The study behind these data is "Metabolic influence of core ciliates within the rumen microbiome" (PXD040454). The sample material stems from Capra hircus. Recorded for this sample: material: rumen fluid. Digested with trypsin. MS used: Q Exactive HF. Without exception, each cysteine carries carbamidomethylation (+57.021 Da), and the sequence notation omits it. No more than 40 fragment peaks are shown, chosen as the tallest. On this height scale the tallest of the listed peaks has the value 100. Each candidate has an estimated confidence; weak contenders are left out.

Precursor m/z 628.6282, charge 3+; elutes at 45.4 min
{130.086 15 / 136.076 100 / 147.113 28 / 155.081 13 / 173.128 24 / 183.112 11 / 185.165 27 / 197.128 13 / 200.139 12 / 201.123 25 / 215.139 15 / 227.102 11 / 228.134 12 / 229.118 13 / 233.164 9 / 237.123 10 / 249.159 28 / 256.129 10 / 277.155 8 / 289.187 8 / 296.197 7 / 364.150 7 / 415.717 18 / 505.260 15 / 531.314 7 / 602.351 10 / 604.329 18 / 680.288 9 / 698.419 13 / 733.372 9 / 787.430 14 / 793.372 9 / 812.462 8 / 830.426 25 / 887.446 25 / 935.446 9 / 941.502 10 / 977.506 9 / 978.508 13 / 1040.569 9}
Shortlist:
#1 SSVTFDCSLGPEVADTAK (prob. 0.90)
Chemical formula: C79H126N20O31S
Theoretical neutral mass: 1882.8619 Da
Backbone bonds with an ion: 6 of 17
Source protein: Polymeric immunoglobulin receptor (PIGR, A0A452EDG7)
Protein positions: 251-268
Species: Capra hircus
Explained peaks:
{130.086 15 [y1-NH3] / 136.076 100 [?] / 147.113 28 [y1] / 155.081 13 [?] / 173.128 24 [?] / 183.112 11 [?] / 185.165 27 [?] / 197.128 13 [?] / 200.139 12 [y2-H2O] / 201.123 25 [y2-NH3] / 215.139 15 [?] / 227.102 11 [?] / 228.134 12 [?] / 229.118 13 [?] / 233.164 9 [?] / 237.123 10 [?] / 249.159 28 [?] / 256.129 10 [b3-H2O] / 277.155 8 [?] / 289.187 8 [?] / 296.197 7 [?] / 364.150 7 [internal TFD] / 415.717 18 [y8++] / 505.260 15 [y5] / 531.314 7 [?] / 602.351 10 [?] / 604.329 18 [y6] / 680.288 9 [?] / 698.419 13 [?] / 733.372 9 [y7] / 787.430 14 [?] / 793.372 9 [?] / 812.462 8 [?] / 830.426 25 [y8] / 887.446 25 [y9] / 935.446 9 [?] / 941.502 10 [?] / 977.506 9 [?] / 978.508 13 [?] / 1040.569 9 [?]}